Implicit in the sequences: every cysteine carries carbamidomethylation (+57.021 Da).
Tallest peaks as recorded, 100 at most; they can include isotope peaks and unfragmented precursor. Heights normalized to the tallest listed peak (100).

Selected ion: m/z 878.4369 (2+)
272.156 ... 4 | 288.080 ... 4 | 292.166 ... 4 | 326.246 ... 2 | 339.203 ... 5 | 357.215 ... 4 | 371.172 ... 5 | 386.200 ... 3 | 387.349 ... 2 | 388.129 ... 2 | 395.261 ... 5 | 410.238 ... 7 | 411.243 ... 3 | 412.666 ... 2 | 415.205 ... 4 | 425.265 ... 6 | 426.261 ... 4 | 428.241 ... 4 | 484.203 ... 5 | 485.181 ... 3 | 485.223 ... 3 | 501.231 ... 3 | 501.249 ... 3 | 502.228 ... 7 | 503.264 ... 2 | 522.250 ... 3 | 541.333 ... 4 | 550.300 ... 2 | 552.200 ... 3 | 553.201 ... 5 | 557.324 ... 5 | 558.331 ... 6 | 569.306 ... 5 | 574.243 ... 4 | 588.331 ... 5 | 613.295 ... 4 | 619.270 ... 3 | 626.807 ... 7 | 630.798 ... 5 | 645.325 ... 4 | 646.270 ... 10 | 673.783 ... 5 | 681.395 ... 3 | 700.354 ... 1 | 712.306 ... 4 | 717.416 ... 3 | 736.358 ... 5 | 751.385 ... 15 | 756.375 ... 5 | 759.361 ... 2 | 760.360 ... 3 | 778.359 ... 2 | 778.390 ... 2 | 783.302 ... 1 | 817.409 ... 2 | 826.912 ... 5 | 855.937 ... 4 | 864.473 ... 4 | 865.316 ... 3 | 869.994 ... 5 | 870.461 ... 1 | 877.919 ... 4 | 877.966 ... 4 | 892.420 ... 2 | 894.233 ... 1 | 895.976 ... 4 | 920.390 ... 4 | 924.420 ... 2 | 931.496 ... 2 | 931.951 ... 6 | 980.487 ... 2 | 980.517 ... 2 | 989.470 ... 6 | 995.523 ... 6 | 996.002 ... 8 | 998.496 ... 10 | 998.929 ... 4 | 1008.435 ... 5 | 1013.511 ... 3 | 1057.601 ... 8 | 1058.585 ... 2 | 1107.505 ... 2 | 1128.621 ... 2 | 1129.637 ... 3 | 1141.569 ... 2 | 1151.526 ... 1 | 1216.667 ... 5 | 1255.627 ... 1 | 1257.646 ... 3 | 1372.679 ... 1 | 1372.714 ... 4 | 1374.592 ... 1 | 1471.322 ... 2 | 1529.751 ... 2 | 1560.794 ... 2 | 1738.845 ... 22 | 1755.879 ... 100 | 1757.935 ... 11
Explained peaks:
425.265: y3
588.331: y4
751.385: y5
864.473: y6
1255.627: y9
736.358: y11^2+
386.200: b4
501.231: b5
892.420: b8
756.375: y12-NH3^2+
484.203: b5-NH3
646.270: b6-H2O
759.361: b7-H2O
760.360: b7-NH3
1151.526: b10-NH3
1755.879: p
Peptide: NLGTDYIDLYYLHR (strong)
Formula: C81H118N20O24
Precursor mass error: -2.0 ppm
Bond coverage: 7 of 13
Protein: Predicted oxidoreductase (SAMN05444388_10565, A0A1M5NMP8)
Location: 121-134
Order not fixed by the main ion series: N1-G3, Y6-D8, L12-R14

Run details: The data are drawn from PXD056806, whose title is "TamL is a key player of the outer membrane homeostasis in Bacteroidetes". Material from Flavobacterium johnsoniae was analysed. Conditions of this sample: medium: CYE medium. Enzymatic digestion was performed using trypsin. MS instrument: timsTOF Pro.